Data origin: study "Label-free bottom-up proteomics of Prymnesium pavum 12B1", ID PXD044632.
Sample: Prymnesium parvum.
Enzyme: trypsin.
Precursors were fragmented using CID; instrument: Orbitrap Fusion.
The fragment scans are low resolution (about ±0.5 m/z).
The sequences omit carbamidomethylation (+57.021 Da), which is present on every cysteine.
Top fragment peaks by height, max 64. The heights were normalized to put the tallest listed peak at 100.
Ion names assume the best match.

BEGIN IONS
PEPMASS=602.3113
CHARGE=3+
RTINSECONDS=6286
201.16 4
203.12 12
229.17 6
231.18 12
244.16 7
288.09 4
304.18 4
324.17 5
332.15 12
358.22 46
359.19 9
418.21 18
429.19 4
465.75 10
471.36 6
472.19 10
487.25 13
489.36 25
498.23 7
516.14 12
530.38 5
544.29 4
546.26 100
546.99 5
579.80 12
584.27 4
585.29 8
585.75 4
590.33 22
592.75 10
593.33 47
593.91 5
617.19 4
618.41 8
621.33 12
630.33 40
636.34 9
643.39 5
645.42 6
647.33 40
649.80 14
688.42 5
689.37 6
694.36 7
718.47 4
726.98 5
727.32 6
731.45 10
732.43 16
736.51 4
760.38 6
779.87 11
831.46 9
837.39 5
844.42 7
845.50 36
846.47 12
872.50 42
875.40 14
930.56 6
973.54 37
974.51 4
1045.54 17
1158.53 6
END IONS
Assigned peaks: a2+ = 201.16, b2+ = 229.17, a3+ = 288.09, y2+ = 304.18, y6++ = 324.17, y3+ = 418.21, y8-H2O++ = 429.19, b9++ = 465.75, y4-NH3+ = 472.19, y4+ = 489.36, b5-H2O+ = 498.23, b5+ = 516.14, y10++ = 544.29, y5+ = 546.26, b11++ = 579.80, b6+ = 617.19, b12-H2O++ = 621.33, b12++ = 630.33, y12-H2O++ = 636.34, y12++ = 645.42, y6+ = 647.33, b13-H2O++ = 649.80, b14++ = 694.36, b7+ = 718.47, y14-H2O++ = 736.51, y7+ = 760.38, y15-H2O++ = 779.87, b8+ = 831.46, y16-H2O++ = 837.39, y8+ = 875.40, b9+ = 930.56, b10+ = 1045.54, b11+ = 1158.53
Call: IDSSITTLVDLTGANER (0.99)
Theoretical neutral mass: 1803.9214 Da
Error: -5.2 ppm
Matched intensity: 51%
Bonds covered: 12 of 16
Source protein: Uncharacterized protein (AB1Y20_009391, A0AB34K3Q1)
Location: 304-320